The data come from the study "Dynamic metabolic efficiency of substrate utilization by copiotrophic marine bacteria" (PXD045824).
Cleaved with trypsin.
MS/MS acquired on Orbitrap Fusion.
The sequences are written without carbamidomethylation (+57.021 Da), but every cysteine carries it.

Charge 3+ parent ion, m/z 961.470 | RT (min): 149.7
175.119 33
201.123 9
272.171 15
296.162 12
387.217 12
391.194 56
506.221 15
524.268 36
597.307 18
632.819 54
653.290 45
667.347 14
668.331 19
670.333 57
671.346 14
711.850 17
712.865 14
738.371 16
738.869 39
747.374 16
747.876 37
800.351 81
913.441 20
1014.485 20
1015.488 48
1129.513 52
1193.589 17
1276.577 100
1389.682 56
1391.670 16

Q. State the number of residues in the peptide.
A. A total of 26 residues.

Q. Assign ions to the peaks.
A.
y1+ +R: 175.12
y3+ +SE: 391.19
y4+ +D: 506.22
y5+ +F: 653.29
y6+ +F: 800.35
y7+ +L: 913.44
y8+ +T: 1014.49
y9+ +D: 1129.51
y10+ +F: 1276.58
y11+ +L: 1389.68
b3+ +VMR: 387.22
b6+ +PGE: 670.33
b11+: 1193.59
b11++: 597.31
b12++ +A: 632.82
b13++ +A: 668.33
b14++ +S: 711.85
b15++ +A: 747.37
b5-NH3+: 524.27
b15-H2O++: 738.37
b15-NH3++: 738.87
internal TV: 201.12
internal PPT: 296.16

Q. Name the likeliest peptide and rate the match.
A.
1. VMRPGEPPTVEAASALFDTLFFDSER (99%)